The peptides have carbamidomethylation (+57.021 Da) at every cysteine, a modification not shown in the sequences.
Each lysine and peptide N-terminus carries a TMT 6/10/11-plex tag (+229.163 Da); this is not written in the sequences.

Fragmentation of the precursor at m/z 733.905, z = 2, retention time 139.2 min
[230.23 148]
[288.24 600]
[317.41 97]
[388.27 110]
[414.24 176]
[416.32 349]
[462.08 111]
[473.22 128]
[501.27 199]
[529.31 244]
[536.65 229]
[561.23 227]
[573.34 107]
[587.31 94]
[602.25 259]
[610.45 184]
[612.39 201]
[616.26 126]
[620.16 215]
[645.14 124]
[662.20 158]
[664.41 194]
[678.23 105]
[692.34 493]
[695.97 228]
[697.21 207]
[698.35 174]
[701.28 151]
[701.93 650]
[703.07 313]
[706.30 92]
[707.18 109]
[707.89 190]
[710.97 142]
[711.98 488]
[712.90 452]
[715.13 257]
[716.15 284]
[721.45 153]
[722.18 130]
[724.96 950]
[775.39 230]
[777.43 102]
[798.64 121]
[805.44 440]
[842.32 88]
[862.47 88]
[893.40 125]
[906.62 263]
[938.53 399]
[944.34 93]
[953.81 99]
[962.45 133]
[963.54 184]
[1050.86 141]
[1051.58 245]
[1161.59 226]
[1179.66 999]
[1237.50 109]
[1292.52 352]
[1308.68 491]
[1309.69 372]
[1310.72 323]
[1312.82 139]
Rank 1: GELYLTGSELR
Confidence: 0.99
Chemical formula: C62[13C]4H108N15[15N]O21
Calculated monoisotopic mass: 1465.7979 Da
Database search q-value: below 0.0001
Peak assignments: 288.24 -> y2, 561.23 -> y5, 662.20 -> y6, 775.39 -> y7, 938.53 -> y8, 1051.58 -> y9, 416.32 -> b2, 529.31 -> b3, 692.34 -> b4, 805.44 -> b5, 906.62 -> b6, 963.54 -> b7, 1179.66 -> b9, 1161.59 -> b9-H2O, 388.27 -> a2, 501.27 -> a3, 664.41 -> a4, 777.43 -> a5, 724.96 -> precursor-H2O(2+)

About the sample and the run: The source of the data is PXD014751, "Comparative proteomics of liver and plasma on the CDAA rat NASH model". Taxon: Rattus norvegicus. Experimental condition: strain: Han Wistar (RjHan:WI); time: 12 weeks on diet; diet: CDAA and CSAA animals mixed in one TMT plex. The sample was digested using trypsin. Spectra were acquired by CID fragmentation; the instrument was Orbitrap Fusion Lumos. MS2 resolution: low (0.5 m/z tolerance).